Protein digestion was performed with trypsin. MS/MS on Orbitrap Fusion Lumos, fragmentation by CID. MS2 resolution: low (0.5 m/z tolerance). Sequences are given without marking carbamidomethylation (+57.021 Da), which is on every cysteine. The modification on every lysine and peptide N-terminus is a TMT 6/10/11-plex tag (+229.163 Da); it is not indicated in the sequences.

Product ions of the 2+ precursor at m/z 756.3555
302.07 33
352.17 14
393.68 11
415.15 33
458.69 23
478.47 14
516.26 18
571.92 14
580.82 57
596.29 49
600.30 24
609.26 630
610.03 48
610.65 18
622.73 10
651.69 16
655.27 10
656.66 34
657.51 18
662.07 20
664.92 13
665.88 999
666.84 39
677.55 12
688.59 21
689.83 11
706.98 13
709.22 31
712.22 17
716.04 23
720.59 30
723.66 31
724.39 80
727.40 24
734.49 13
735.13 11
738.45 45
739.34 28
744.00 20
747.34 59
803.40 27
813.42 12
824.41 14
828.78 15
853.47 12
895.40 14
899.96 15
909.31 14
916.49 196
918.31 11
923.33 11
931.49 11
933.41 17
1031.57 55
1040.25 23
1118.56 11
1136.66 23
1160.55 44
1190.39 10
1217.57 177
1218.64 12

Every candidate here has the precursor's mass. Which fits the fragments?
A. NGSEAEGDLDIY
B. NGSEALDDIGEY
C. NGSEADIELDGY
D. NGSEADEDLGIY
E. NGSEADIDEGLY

E fits best.

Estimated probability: 99%
Identified fragments: 596.29 (y(5)) | 600.30 (b(4)-NH3) | 709.22 (y(6)) | 747.34 (precursor-H2O^2) | 803.40 (b(6)) | 916.49 (b(7)) | 1031.57 (b(8)) | 1160.55 (b(9)) | 1217.57 (b(10)) | 1218.64 (b(10) 13C)